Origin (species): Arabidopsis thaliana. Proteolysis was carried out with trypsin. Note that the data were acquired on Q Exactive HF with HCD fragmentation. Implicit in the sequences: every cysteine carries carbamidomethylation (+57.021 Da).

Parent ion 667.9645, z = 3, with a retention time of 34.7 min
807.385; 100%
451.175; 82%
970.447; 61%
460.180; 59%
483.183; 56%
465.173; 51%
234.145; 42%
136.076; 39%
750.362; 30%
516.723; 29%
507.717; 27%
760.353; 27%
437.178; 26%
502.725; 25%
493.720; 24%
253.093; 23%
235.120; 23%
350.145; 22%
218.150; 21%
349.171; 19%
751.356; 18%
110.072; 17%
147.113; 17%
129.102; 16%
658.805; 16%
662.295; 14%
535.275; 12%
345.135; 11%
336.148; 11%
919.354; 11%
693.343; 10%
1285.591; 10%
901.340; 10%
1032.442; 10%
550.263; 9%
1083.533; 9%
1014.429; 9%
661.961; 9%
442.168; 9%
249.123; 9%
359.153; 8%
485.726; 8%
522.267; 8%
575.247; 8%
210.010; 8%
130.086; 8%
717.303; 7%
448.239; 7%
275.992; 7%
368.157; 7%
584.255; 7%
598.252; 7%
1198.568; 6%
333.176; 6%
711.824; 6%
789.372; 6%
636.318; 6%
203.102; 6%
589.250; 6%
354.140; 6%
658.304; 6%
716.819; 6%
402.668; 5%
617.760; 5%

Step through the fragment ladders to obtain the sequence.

A precursor at m/z 667.9645 with charge 3+ means a neutral mass of 2000.872 Da.

y-ion ladder, read starting at the C-terminus, from H2O plus a proton (19.018):
y1 147.113: +128.095 = K
y2 234.145: +87.032 = S
y3 349.171: +115.026 = D
y4 448.239: +99.068 = V
y5 535.275: +87.036 = S
y6 636.318: +101.043 = T
y7 693.343: +57.025 = G
y8 750.362: +57.019 = G
y9 807.385: +57.023 = G
y10 970.447: +163.062 = Y
y11 1083.533: +113.086 = L/I
y12 1198.568: +115.035 = D
y13 1285.591: +87.023 = S
MH+ - last y ion: 716.29 = an unread stretch

For the b series, read from the N-terminus and start from a proton (1.007):
b? 368.157: +367.150 = an unread stretch
b? 483.183: +115.026 = D
b? 717.303: +234.120 = perhaps A + Y, or F + S, or H + P (order unknown)
b? 919.354: +202.051 = perhaps D + S (order unknown)
b? 1032.442: +113.088 = L/I

These steps get as far as <gap 367.150>D<gap 234.120>SDLYGGGTSVDSK, leaving the gaps open. Mass does not tell L from I, so L stands for either.

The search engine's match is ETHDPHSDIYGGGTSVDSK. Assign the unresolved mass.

367.150: ETH, 367.149 by calculation
234.120: PH, 234.112 by calculation
The whole peptide comes to 2000.871 Da, against 2000.872 measured.

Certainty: 99%
Fragment assignments:
| m/z | ion |
|---|---|
| 807.385 | y_9 |
| 451.175 | b_8-H2O++ |
| 970.447 | y_10 |
| 460.180 | b_8++ |
| 483.183 | b_4 |
| 465.173 | b_4-H2O |
| 234.145 | y_2 |
| 136.076 | Y immonium |
| 750.362 | y_8 |
| 516.723 | b_9++ |
| 507.717 | b_9-H2O++ |
| 760.353 | y_15++ |
| 437.178 | internal DPHS |
| 253.093 | internal HD |
| 235.120 | internal PH |
| 350.145 | b_3-H2O |
| 349.171 | y_3 |
| 751.356 | y_15-H2O++ |
| 110.072 | H immonium |
| 147.113 | y_1 |
| 129.102 | y_1-H2O |
| 662.295 | precursor-NH3+++ |
| 535.275 | y_5 |
| 919.354 | b_8 |
| 693.343 | y_7 |
| 1285.591 | y_13 |
| 901.340 | b_8-H2O |
| 1032.442 | b_9 |
| 550.263 | internal PHSDI |
| 1083.533 | y_11 |
| 1014.429 | b_9-H2O |
| 661.961 | precursor-H2O+++ |
| 359.153 | b_6++ |
| 485.726 | y_10++ |
| 130.086 | y_1-NH3 |
| 717.303 | b_6 |
| 448.239 | y_4 |
| 368.157 | b_3 |
| 598.252 | b_10++ |
| 1198.568 | y_12 |
| 711.824 | y_14++ |
| 789.372 | y_9-H2O |
| 636.318 | y_6 |
| 203.102 | a_2 |
| 589.250 | b_10-H2O++ |
| 354.140 | internal THD |
| 402.668 | b_7++ |
| 617.760 | b_11-H2O++ |